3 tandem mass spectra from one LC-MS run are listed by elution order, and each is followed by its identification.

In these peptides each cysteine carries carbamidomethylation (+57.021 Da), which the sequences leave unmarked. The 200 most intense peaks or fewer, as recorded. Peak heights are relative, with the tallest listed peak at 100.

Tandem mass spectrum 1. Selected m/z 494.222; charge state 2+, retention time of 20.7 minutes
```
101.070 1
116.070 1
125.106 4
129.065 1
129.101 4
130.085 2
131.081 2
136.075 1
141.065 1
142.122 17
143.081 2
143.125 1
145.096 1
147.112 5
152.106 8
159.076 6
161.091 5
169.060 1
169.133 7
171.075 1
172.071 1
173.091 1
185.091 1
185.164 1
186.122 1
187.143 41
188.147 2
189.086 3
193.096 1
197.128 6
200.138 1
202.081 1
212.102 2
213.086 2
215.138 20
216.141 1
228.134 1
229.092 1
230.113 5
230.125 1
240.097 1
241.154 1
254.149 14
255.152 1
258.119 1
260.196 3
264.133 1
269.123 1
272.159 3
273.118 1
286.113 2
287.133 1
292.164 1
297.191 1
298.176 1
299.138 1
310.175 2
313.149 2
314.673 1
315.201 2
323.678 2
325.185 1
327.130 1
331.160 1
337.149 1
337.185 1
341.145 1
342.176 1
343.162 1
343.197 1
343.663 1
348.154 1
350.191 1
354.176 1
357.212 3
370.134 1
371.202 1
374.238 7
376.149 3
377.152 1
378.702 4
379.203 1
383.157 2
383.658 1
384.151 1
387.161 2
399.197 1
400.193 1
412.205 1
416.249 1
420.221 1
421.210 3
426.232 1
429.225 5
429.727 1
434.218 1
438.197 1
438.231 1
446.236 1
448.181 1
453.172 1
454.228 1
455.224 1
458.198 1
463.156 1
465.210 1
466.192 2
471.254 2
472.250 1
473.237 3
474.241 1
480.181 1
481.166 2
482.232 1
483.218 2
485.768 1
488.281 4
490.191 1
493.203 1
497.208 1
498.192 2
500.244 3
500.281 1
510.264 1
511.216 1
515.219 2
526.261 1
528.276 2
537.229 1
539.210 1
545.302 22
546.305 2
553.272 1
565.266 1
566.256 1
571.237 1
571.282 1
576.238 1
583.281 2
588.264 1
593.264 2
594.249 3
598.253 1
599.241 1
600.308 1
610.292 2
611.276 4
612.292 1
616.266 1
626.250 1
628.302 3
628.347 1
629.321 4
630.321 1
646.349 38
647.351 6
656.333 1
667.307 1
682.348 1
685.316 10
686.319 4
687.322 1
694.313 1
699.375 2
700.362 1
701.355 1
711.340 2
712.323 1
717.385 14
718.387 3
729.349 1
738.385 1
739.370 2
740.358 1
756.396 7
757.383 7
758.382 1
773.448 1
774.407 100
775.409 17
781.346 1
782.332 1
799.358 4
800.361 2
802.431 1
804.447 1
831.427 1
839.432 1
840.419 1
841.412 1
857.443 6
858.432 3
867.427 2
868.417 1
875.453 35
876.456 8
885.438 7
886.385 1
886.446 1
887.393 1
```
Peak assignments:
y1 147.112
y2 310.175
y3 473.237
y4 588.264
y5 685.316
y5²⁺ 343.162
y6 799.358
y7 886.385
b2 189.086
y1-H2O 129.101
y1-NH3 130.085
y2-H2O 292.164
y3-H2O 455.224
y4-NH3 571.237
y5-H2O 667.307
y6-H2O 781.346
y6-NH3 782.332
b2-H2O 171.075
b4-NH3 383.157
a2 161.091
imm Y 136.075
y5²⁺+i 343.663
y3+i 474.241
y5+i 686.319
y5+2i 687.322
y6+i 800.361
y7+i 887.393
Ranking: {"TSNPDYYK": "highly likely"}
Formula: C44H62N10O16; Protein's organism: Flavobacterium johnsoniae
Looks chimeric with: LTGATGNNLK (2+, m/z 494.77): b2 215.138, y2 260.196, b3 272.159, b4 343.197, y3 374.238, y4 488.281, y5 545.302, y6 646.349, y7 717.385, b8 729.349, y8 774.407, y9 875.453

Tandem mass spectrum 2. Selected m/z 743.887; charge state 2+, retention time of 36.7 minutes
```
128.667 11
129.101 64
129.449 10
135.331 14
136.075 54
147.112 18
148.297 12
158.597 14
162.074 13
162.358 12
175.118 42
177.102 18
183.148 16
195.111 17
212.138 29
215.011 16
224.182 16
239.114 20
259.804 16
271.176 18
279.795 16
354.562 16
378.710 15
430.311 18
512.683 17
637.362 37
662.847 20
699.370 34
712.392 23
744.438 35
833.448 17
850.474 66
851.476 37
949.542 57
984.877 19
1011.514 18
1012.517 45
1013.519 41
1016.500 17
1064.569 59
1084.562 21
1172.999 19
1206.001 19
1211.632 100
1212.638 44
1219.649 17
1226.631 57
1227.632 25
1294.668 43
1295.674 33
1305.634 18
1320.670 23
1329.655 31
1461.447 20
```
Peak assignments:
y1 175.118
y5 637.362
y7 850.474
y8 949.542
y9 1064.569
y10 1211.632
y2-NH3 271.176
y7-NH3 833.448
y11-CH4SO 1294.668
b2-CH4SO 212.138
imm Y 136.075
y7+i 851.476
y10+i 1212.638
y11-CH4SO+i 1295.674
Ranking: {"KM(ox)FDVNVYSVLR": "almost certain"}
Formula: C67H107N17O19S; Protein's organism: Flavobacterium johnsoniae

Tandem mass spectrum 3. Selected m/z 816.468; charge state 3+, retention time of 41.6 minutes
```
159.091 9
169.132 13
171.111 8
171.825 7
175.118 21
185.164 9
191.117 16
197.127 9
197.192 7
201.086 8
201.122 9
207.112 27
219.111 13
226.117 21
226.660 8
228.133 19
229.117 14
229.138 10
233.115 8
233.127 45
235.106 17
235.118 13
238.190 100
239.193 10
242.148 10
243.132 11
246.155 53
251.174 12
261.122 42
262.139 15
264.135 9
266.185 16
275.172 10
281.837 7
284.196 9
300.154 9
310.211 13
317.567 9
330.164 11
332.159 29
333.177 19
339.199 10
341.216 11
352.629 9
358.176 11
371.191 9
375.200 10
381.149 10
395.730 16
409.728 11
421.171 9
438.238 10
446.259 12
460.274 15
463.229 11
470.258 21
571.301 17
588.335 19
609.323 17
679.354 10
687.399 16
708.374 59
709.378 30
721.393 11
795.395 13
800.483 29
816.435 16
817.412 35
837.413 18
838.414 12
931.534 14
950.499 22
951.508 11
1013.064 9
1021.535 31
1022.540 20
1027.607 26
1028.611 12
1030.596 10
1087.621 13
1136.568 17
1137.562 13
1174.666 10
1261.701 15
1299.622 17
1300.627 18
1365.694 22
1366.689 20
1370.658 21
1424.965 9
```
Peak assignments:
y4 460.274
y5 588.335
y6 687.399
y7 800.483
y10 1027.607
y11 1174.666
y12 1261.701
b7²⁺ 409.728
b8 931.534
b9 1030.596
b10 1087.621
y2-NH3 201.122
y5-NH3 571.301
y10+i 1028.611
Ranking: {"IKHENPVLVGVSFGGILVQEIAK": "almost certain"}
Formula: C113H187N29O31; Protein's organism: Flavobacterium johnsoniae

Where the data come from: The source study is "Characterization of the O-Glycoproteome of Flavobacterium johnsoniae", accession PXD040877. Origin (species): Flavobacterium johnsoniae UW101. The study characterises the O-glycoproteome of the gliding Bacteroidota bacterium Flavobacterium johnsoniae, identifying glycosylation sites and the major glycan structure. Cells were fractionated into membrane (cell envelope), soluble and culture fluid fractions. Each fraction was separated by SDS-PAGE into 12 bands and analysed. Sample details: strain: UW101; material: soluble fraction; extract: SDS-PAGE gel bands, trypsin digest. Protease used: trypsin. MS used: Orbitrap Fusion Lumos.